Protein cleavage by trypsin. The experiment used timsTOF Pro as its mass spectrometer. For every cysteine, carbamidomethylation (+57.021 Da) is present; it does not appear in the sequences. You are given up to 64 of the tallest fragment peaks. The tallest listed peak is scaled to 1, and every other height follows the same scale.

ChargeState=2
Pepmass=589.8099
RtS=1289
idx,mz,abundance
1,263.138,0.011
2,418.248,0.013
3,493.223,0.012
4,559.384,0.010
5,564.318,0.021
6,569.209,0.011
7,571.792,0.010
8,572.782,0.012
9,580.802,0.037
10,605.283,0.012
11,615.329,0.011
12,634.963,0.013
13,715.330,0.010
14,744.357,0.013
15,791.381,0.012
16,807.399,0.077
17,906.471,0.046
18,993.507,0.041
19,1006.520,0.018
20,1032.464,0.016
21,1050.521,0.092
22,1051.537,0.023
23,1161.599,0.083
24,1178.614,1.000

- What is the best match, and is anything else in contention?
  KGSVNEEIFR
Estimated confidence: 0.99

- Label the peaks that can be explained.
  [(1050.521, "y9"), (807.399, "y6"), (906.471, "y7"), (993.507, "y8"), (580.802, "precursor-H2O++"), (564.318, "y4"), (744.357, "b7"), (418.248, "y3-NH3")]

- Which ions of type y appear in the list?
  y4, y6, y7, y8 and y9.

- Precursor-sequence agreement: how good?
  A theoretical m/z of 589.8118 puts the error at -3.3 ppm.

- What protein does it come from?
  Na+/H+ antiporter (BKM63_19640, A0A1J7CF53), residues 504 to 513.